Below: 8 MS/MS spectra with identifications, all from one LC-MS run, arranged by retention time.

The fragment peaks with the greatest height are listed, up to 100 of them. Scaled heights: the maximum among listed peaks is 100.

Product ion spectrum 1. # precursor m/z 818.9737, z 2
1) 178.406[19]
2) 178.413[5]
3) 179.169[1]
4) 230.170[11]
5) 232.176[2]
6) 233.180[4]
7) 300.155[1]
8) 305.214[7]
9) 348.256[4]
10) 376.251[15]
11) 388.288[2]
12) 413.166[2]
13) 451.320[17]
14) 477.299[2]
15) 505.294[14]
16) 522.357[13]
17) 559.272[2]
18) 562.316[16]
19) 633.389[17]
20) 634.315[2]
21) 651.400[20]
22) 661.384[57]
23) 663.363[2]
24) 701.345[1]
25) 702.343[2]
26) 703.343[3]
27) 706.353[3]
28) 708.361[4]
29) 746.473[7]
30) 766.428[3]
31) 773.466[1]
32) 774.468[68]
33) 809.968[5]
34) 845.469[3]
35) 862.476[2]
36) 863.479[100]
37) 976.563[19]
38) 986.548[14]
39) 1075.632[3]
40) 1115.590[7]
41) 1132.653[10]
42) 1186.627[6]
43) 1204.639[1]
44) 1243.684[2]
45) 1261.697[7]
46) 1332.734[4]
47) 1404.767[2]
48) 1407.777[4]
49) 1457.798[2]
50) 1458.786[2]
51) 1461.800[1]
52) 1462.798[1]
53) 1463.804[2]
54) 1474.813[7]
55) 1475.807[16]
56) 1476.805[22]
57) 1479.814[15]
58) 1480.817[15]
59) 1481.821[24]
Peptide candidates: {"(tmtpro)-AEGVIPDEAK(tmtpro)": 0.99}
Precursor error: -0.0 ppm
Backbone bonds with an ion: 9 of 9
Protein's organism: Homo sapiens
Measured neutral mass: 1635.933 Da
Fragment matches:
863.48 y5
774.47 b5
661.38 b4
651.40 y3
976.56 y6
633.39 y3-18
451.32 y1
562.32 b3
376.25 b1
505.29 b2
986.55 b7
522.36 y2
1132.65 y8
1115.59 b8
305.21 whole tag
1261.70 y9
746.47 a5
1186.63 b9
809.97 p-18^2+
348.26 a1
766.43 y4
1075.63 y7
845.47 y5-18
477.30 a2
1243.68 y9-18
413.17 int PDEA

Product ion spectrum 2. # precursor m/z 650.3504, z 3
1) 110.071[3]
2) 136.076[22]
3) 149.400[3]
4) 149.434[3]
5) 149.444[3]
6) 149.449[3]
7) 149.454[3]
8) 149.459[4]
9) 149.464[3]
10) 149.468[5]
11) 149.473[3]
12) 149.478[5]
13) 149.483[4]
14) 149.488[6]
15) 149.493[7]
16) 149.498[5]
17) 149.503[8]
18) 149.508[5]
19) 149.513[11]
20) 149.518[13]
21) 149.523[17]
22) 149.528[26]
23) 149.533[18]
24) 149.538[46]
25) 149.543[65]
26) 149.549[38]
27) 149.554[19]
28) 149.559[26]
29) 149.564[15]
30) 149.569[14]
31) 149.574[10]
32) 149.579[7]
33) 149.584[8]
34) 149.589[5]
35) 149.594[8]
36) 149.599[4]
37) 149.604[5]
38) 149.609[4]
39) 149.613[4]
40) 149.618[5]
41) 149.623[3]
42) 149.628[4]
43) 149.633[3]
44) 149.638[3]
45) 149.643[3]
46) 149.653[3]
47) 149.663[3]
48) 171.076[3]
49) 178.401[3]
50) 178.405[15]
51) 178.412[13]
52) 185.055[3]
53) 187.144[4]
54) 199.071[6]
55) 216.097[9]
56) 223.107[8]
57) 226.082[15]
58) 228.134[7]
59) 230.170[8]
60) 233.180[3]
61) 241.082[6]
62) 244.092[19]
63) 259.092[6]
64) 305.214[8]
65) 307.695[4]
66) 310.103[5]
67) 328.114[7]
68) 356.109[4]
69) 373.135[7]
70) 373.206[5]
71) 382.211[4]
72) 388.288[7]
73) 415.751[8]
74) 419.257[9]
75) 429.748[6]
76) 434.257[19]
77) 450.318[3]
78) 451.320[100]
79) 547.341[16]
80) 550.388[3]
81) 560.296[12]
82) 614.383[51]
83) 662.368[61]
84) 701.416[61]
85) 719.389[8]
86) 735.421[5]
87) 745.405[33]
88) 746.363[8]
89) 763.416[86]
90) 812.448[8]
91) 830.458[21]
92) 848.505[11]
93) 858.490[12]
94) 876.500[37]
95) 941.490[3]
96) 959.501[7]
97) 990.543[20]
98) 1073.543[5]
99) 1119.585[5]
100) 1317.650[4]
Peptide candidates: {"(tmtpro)-ELDTLNEESYK(tmtpro)": 0.99}
Precursor error: +0.4 ppm
Backbone bonds with an ion: 10 of 10
Protein's organism: Homo sapiens
Measured neutral mass: 1948.029 Da
Fragment matches:
451.32 y1
763.42 b4
662.37 b3
701.42 y3
614.38 y2
876.50 b5
745.41 b4-18
136.08 imm Y
830.46 y4
990.54 b6
434.26 b1
244.09 int NE
547.34 b2
226.08 int NE-18
858.49 b5-18
848.51 a5
216.10 int NE-28
305.21 whole tag
812.45 y4-18
228.13 int LN
959.50 y5
373.14 int NEE
259.09 int EE
241.08 int EE-18
735.42 a4
1073.54 y6
1119.59 b7
307.70 y2^2+
1317.65 b9-18
941.49 y5-18

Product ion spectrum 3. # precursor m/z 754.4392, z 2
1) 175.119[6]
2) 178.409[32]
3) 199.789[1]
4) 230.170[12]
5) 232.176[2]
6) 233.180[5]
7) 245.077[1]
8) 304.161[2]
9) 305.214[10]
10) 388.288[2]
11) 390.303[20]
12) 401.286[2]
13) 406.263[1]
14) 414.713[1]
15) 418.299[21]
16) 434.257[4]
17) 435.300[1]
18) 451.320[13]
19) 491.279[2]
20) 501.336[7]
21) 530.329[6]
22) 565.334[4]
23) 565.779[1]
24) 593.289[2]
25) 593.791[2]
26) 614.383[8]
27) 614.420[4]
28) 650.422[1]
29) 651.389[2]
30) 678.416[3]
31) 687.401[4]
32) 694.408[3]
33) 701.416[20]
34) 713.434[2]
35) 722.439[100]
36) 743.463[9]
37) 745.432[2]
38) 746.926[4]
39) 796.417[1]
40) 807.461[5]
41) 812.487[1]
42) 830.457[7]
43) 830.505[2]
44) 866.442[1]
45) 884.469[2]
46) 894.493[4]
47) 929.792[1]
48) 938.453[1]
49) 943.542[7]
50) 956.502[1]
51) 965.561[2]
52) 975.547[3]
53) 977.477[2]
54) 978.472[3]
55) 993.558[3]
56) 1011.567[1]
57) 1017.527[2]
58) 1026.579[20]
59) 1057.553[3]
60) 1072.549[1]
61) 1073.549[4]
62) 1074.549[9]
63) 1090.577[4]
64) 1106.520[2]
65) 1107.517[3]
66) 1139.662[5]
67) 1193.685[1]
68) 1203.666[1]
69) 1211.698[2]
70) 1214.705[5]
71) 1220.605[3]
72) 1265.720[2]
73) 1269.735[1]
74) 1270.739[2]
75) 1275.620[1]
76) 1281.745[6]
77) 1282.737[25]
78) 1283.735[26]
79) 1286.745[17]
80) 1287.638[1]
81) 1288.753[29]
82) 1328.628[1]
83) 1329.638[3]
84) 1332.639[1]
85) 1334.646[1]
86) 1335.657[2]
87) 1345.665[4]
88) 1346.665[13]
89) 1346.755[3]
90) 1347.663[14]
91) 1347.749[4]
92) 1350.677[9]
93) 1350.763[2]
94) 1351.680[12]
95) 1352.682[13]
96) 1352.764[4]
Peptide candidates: {"(tmtpro)-IM(ox)LESYK(tmtpro)": 0.99}
Precursor error: +1.7 ppm
Backbone bonds with an ion: 6 of 6
Protein's organism: Homo sapiens
Measured neutral mass: 1506.864 Da
Fragment matches:
722.44 p-64^2+
418.30 b1
390.30 a1
1026.58 y6-64
701.42 y3
451.32 y1
305.21 whole tag
743.46 b4-64
614.38 y2
943.54 y5
830.46 y4
501.34 b2-64
807.46 b4
1073.55 y6-17
565.33 b2
894.49 b5
614.42 b3-64
1090.58 y6
993.56 b6-64
678.42 b3
1057.55 b6
745.43 p-18^2+
650.42 a3

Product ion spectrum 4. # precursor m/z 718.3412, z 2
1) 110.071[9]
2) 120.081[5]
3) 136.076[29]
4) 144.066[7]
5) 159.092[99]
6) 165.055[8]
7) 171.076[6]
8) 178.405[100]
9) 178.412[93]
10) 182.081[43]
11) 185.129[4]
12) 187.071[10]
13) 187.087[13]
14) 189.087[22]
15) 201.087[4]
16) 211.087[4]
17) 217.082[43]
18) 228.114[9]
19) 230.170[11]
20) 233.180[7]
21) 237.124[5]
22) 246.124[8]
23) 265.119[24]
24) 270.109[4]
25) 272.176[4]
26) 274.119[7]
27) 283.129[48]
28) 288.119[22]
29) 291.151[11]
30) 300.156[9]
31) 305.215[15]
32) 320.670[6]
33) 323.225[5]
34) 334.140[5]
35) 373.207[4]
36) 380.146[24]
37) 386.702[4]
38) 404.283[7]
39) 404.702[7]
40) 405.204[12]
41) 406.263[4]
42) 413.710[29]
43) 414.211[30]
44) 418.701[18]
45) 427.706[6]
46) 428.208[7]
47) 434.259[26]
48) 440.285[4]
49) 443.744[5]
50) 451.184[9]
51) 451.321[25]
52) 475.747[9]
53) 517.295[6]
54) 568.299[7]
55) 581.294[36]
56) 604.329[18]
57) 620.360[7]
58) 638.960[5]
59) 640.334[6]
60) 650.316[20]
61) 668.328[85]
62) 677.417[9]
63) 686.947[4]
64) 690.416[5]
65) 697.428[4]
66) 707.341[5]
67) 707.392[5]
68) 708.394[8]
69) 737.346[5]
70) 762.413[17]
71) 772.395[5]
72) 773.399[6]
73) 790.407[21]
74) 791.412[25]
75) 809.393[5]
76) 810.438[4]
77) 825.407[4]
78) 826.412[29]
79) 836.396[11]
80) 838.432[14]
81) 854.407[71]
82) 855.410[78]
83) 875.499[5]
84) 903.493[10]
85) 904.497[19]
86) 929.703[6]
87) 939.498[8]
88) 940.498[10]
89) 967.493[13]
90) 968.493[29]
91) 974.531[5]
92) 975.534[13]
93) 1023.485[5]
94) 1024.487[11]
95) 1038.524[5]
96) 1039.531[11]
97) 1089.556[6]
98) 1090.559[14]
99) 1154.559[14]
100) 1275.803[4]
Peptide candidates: {"(tmtpro)-EM(ox)SWIADTY": 0.99}
Precursor error: +1.2 ppm
Backbone bonds with an ion: 8 of 8
Measured neutral mass: 1434.668 Da
Fragment matches:
159.09 imm W
668.33 b3
855.41 b4 13C
854.41 b4
283.13 y2
182.08 y1
581.29 b2
136.08 imm Y
826.41 a4
434.26 b1
265.12 y2-18
380.15 y3-18
288.12 int ADT
790.41 b4-64
650.32 b3-18
604.33 b3-64
305.22 whole tag
967.49 b5
836.40 b4-18
903.49 b5-64
451.18 y4-18
300.16 int IAD
939.50 a5
640.33 a3
517.30 b2-64
1089.56 b7-64
974.53 b6-64
1038.52 b6
270.11 int ADT-18
406.26 a1

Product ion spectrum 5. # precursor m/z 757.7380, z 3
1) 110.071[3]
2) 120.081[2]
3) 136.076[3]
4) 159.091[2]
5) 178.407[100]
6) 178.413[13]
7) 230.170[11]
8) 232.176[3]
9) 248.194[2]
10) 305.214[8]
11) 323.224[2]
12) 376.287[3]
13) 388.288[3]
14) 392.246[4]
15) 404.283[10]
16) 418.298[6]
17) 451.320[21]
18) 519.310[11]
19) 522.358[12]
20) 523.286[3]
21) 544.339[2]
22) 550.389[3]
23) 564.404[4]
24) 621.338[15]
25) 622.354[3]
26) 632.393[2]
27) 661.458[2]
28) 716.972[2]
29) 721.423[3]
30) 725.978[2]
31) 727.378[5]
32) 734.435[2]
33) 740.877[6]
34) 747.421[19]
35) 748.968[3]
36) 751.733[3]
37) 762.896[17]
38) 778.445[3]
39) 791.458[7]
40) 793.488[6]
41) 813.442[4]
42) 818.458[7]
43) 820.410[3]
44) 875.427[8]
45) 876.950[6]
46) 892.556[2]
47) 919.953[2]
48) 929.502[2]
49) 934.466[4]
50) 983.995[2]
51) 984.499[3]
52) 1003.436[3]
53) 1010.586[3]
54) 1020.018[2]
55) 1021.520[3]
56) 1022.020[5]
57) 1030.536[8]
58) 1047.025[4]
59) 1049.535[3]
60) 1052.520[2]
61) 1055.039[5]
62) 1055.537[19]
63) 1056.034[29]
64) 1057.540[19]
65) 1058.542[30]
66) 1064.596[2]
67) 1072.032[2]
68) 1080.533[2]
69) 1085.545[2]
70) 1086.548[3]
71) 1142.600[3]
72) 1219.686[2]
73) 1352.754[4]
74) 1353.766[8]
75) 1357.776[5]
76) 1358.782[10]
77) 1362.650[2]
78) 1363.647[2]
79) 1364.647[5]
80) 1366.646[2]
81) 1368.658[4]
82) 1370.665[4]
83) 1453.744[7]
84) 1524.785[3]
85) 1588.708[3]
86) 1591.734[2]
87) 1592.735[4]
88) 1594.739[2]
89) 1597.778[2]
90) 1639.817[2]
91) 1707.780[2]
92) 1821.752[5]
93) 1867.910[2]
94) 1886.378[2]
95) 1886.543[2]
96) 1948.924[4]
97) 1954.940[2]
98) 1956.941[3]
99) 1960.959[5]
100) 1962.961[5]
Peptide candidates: {"(tmtpro)-VDIDAPDVSIEGPDAK(tmtpro) and a sodium ion in place of a proton (+21.982 Da), position not fixed by the fragments": 0.90}
Protein's organism: Homo sapiens
Measured neutral mass: 2270.192 Da
Fragment matches:
451.32 y1
747.42 b4
762.90 y12^2+
621.34 y9^2+
522.36 y2
519.31 b2
404.28 b1
305.21 whole tag
1030.54 b7
818.46 b5
1453.74 y11
791.46 y5
876.95 y14^2+
727.38 y11^2+
934.47 y15^2+
820.41 y13^2+
751.73 p-18^3+
376.29 a1
1524.79 y12
1142.60 y8
1639.82 y13
632.39 b3
734.44 y4
1867.91 y15

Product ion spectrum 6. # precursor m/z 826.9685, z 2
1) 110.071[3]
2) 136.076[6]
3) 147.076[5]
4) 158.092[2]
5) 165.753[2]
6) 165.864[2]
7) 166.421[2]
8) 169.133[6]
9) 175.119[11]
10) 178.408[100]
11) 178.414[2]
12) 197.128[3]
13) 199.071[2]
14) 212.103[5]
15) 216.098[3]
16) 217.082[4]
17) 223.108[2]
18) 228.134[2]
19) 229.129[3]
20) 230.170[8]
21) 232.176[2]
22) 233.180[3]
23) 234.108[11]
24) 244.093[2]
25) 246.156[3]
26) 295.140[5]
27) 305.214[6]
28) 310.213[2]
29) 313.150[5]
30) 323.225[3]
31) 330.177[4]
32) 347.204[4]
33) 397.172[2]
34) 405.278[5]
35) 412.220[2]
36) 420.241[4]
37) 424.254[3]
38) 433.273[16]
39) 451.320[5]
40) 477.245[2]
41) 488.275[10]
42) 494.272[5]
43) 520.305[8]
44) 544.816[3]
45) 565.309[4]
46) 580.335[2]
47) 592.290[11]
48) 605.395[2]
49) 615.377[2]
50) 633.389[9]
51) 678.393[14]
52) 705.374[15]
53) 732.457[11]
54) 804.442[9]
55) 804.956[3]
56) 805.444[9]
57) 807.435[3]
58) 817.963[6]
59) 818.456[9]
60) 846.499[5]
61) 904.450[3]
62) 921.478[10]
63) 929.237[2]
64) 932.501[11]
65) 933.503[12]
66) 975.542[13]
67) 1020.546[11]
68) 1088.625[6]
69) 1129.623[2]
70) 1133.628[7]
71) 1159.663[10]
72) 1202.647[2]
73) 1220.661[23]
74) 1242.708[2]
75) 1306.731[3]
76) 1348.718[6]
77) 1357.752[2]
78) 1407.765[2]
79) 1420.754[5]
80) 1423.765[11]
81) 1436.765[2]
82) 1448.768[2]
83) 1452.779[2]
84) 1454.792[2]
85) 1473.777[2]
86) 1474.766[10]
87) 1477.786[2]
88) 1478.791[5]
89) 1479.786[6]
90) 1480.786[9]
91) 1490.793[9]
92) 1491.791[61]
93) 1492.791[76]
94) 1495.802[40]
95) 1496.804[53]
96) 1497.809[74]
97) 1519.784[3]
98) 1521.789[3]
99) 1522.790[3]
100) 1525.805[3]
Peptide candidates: {"(tmtpro)-QSLVNELAFTAR": 0.99}
Precursor error: +0.4 ppm
Backbone bonds with an ion: 11 of 11
Protein's organism: Homo sapiens
Measured neutral mass: 1651.922 Da
Fragment matches:
1220.66 y11
433.27 b1
678.39 y6
975.54 b6
1020.55 y9
732.46 b4
175.12 y1
1159.66 b8
921.48 y8
633.39 b3
818.46 p-17^2+
520.31 b2
1133.63 y10
817.96 p-18^2+
1088.63 b7
305.21 whole tag
494.27 y4
405.28 a1
846.50 b5
565.31 y5
330.18 y3-17
347.20 y3
246.16 y2
229.13 y2-17
1306.73 b9
807.44 y7
904.45 y8-17
605.40 a3
477.25 y4-17
158.09 y1-17
1202.65 y11-18
615.38 b3-18

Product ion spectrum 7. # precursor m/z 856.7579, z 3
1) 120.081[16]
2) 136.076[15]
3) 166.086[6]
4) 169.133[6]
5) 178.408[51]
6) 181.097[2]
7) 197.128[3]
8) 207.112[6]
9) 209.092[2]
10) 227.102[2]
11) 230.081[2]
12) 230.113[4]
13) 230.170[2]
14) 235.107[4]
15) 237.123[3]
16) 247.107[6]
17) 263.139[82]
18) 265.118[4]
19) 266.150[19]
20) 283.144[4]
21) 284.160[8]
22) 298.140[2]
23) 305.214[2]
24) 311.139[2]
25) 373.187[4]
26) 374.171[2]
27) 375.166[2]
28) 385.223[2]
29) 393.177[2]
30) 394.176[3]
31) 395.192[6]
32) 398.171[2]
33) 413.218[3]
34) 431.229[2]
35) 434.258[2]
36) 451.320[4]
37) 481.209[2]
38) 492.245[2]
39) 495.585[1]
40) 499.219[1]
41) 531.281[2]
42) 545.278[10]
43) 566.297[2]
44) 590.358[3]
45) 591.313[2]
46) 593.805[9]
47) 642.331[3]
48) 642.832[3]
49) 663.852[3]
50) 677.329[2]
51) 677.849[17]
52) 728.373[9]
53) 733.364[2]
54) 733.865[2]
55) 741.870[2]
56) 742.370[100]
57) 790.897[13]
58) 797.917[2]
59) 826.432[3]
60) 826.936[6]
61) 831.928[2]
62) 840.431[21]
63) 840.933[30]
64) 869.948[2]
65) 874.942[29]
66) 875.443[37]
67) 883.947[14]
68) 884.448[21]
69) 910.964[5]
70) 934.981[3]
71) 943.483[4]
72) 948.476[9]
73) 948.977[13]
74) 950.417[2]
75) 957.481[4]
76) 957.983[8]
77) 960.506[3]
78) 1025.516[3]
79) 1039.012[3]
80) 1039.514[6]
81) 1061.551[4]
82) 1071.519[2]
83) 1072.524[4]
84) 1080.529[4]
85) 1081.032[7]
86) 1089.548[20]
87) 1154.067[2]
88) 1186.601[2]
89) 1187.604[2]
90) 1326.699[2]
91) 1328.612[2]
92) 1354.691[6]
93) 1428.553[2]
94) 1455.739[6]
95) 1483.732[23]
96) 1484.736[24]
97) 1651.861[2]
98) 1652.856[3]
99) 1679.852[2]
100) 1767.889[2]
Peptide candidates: {"(tmtpro)-ERPGSEEPPAEPVSFYTQPF": 0.99}
Precursor error: +0.5 ppm
Backbone bonds with an ion: 15 of 19
Protein's organism: Homo sapiens
Measured neutral mass: 2567.252 Da
Fragment matches:
742.37 b11^2+
263.14 y2
875.44 b14-18^2+ 13C
840.93 b13^2+ 13C
874.94 b14-18^2+
1484.74 b11 13C
1483.73 b11
840.43 b13^2+
884.45 b14^2+ 13C
1089.55 b7
266.15 int PPA
677.85 b10^2+
120.08 imm F
136.08 imm Y
883.95 b14^2+
948.98 b15-18^2+ 13C
790.90 b12^2+
545.28 b7^2+
593.81 b8^2+
948.48 b15-18^2+
957.98 b15^2+ 13C
284.16 int PVS
1081.03 b17-17^2+
166.09 y1
395.19 int EPPA
207.11 int SF-28
169.13 int PV-28
1039.51 b16^2+ 13C
1455.74 a11
247.11 int YT-18
1354.69 b10
943.48 b6-17
373.19 y3-18
1061.55 a7
265.12 int YT
1080.53 b17-18^2+
957.48 b15^2+
283.14 int FY-28
235.11 int SF
1072.52 b7-17
230.11 int TQ
960.51 b6
642.83 b9^2+ 13C
197.13 int PV
1652.86 a13 13C
1039.01 b16^2+
590.36 b2
237.12 int YT-28
642.33 b9^2+
1679.85 b13
209.09 int EP-18
375.17 int YTQ-18
1651.86 a13
492.25 y4
431.23 int PVSF
393.18 int YTQ
305.21 whole tag
398.17 int SFY
733.87 b11-18^2+ 13C
1187.60 b8 13C
227.10 int EP
374.17 y3-17
733.36 b11-18^2+
1186.60 b8
1326.70 a10
434.26 b1
591.31 int PPAEPV
298.14 int PAE
311.14 int FY
499.22 int SFYT

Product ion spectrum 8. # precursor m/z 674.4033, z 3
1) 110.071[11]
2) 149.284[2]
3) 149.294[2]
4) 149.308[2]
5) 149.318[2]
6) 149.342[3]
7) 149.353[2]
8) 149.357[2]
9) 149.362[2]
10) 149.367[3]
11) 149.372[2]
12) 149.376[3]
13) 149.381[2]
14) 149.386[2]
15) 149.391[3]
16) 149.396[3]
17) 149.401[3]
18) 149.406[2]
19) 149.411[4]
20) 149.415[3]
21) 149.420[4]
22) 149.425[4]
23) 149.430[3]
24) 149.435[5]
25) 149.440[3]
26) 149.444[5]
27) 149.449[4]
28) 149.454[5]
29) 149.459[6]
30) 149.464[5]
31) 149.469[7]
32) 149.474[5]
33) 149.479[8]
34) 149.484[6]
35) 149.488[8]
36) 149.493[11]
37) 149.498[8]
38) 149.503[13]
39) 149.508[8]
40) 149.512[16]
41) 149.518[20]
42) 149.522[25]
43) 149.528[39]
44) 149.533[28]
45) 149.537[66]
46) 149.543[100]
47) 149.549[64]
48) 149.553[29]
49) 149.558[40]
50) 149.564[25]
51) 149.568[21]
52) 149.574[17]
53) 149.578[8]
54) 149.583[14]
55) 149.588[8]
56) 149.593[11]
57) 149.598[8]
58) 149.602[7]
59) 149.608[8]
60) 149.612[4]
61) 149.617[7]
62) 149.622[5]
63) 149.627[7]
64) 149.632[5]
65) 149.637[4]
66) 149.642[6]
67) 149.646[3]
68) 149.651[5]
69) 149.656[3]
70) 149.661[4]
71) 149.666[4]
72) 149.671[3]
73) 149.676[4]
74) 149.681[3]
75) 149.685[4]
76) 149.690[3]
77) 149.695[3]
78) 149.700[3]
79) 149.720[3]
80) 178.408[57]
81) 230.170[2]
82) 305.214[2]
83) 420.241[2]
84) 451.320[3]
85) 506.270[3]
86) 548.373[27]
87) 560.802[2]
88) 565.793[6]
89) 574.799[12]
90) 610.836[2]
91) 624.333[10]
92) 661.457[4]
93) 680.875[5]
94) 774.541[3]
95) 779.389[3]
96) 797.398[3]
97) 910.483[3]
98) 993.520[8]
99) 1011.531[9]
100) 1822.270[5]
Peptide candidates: {"(tmtpro)-N(deam)EFTITHVLIPK(tmtpro)": 0.90}
Precursor error: +1.3 ppm
Backbone bonds with an ion: 9 of 11
Protein's organism: Homo sapiens
Measured neutral mass: 2020.188 Da
Fragment matches:
548.37 y2
574.80 b7^2+
110.07 imm H
624.33 b8^2+
1011.53 b6
993.52 b6-18
565.79 b7-18^2+
680.88 b9^2+
661.46 y3
451.32 y1
774.54 y4
910.48 b5
779.39 b4-18
797.40 b4
305.21 whole tag
420.24 b1

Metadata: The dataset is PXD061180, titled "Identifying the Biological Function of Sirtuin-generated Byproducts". The sample was sourced from Homo sapiens. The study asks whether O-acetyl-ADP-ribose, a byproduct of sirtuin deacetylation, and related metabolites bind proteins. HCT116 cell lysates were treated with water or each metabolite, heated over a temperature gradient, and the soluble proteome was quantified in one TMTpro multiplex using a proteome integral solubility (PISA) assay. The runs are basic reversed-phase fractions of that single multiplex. Experimental condition: strain: HCT116; material: cell lysate; extract: soluble fraction after 48-58 °C heat gradient; multiplexed treatments: water control, O-acetyl-ADP-ribose, ADP-ribose, nicotinamide, NAD, AMP (1 mM each). Digest: trypsin. Instrument: Orbitrap Fusion Lumos (fragmentation by HCD).